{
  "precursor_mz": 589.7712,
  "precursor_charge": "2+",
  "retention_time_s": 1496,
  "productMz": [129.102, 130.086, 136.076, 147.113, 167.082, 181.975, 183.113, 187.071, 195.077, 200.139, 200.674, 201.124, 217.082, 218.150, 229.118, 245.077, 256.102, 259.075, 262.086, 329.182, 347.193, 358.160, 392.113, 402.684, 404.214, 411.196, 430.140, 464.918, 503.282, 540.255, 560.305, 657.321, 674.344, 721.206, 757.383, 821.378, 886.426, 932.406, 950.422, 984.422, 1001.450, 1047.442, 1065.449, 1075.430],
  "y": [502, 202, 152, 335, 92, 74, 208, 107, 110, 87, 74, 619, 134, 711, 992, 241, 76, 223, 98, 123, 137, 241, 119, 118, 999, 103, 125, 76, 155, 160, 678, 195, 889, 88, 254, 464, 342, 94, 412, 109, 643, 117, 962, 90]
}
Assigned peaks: y1-H2O (129.10), y1-NH3 (130.09), y1 (147.11), int. GE (187.07), y2-H2O (200.14), a2 (201.12), int. DE-CO (217.08), y2 (218.15), b2 (229.12), int. DE (245.08), int. M(ox)N (262.09), y3-H2O (329.18), y3 (347.19), b3 (358.16), int. DEM(ox) (392.11), y8-NH3 2+ (402.68), y4 (404.21), y8 2+ (411.20), y5 (503.28), y6 (560.31), y7-NH3 (657.32), y7 (674.34), y8-CH4SO (757.38), y8 (821.38), y9-CH4SO (886.43), y9-H2O (932.41), y9 (950.42), y10-CH4SO (1001.45), y10-H2O (1047.44), y10 (1065.45)
Possible peptides:
* IDEM(ox)NGVGEAK (0.99)
Molecular formula: C47H79N13O20S; Calculated monoisotopic mass: 1177.5285 Da; Mass error: -0.6 ppm; Matched intensity: 87%; Bonds covered: 10 of 10

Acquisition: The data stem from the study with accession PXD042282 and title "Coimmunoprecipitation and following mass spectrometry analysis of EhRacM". Derived from Entamoeba histolytica HM-1:IMSS. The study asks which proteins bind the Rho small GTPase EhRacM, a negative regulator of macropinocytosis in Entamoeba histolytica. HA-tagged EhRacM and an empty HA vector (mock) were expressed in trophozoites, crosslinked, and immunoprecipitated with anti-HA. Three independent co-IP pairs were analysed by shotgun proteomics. Experimental condition: strain: HM-1:IMSS; material: trophozoites; genotype: HA-EhRacM overexpression; treatment: DSP crosslinking; medium: BIS medium; extract: anti-HA co-immunoprecipitation eluate. Protease used: trypsin. Spectra were acquired on Orbitrap Fusion Lumos.